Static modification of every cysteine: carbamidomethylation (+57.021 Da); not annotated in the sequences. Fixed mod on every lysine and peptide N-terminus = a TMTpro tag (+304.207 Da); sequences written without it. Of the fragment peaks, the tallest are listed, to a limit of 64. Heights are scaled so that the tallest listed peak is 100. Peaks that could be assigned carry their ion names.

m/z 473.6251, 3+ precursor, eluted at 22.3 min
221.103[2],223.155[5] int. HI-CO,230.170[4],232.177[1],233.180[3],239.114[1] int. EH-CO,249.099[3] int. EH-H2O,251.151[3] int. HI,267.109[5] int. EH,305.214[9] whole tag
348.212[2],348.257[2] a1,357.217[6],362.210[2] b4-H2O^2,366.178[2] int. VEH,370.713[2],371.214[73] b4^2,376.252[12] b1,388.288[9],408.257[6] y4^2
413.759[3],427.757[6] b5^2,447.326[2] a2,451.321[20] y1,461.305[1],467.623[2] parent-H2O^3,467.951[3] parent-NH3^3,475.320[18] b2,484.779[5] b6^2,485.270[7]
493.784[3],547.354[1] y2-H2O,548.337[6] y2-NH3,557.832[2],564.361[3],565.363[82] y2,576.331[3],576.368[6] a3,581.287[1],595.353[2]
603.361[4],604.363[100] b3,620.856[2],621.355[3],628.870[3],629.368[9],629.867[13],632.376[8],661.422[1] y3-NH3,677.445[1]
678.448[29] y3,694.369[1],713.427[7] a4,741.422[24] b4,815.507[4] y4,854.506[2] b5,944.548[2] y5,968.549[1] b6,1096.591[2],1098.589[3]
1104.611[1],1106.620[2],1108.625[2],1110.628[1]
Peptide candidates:
  AVEHINK, 99%
Modifications: only the fixed ones; Formula: C51[13C]14H109N13[15N]4O17; Precursor mass error: -0.3 ppm; Bond coverage: 6 of 6; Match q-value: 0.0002; Residues the ladder does not order: none

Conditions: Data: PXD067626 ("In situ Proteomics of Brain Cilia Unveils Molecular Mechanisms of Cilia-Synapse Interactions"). This sample is of Mus musculus origin. Conditions of this sample: extract: streptavidin-enriched biotinylated proteins; fraction: fraction 6. enzyme=trypsin. Fragmentation by HCD.